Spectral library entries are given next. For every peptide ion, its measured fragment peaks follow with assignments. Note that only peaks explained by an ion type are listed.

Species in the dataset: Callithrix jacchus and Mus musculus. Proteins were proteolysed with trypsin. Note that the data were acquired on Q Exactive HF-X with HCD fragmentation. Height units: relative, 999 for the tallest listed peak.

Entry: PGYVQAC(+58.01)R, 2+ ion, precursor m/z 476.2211
* 70.07  999 imm(P)
* 72.08  39 imm(V)
* 84.04  13 imm(Q-NH3)
* 101.07  15 imm(Q)
* 112.09  12 imm(R-NH3)
* 127.09  92 a2
* 136.08  161 imm(Y)
* 155.08  368 b2
* 158.09  13 y1-NH3
* 175.12  69 y1
* 193.10  11 internal-GY-CO
* 221.09  10 internal-GY
* 228.13  11 internal-VQ
* 290.15  25 a3
* 318.14  177 b3
* 319.11  11 y2-NH3
* 336.13  20 y2
* 389.22  47 a4
* 390.14  10 y3-NH3
* 407.17  78 y3
* 417.21  23 b4
* 517.21  31 y4-H2O
* 518.20  31 y4-NH3
* 535.23  151 y4
* 634.30  132 y5
* 797.36  62 y6
* 854.38  120 y7
How sure: 99%

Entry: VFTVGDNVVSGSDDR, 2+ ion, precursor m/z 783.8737
* 120.08  697 imm(F)
* 173.13  380 internal-TV-CO
* 175.12  593 y1
* 201.12  238 internal-TV
* 219.15  691 a2
* 247.14  716 b2
* 290.15  488 y2
* 330.18  638 b3-H2O
* 348.19  506 b3
* 386.17  101 internal-VGDN
* 429.25  133 b4-H2O
* 549.22  252 y5
* 636.26  709 y6
* 735.33  756 y7
* 834.39  189 y8
* 948.44  406 y9
* 1018.51  392 b10
* 1063.46  192 y10
* 1120.48  999 y11
* 1219.54  241 y12
* 1320.60  284 y13
How sure: 99%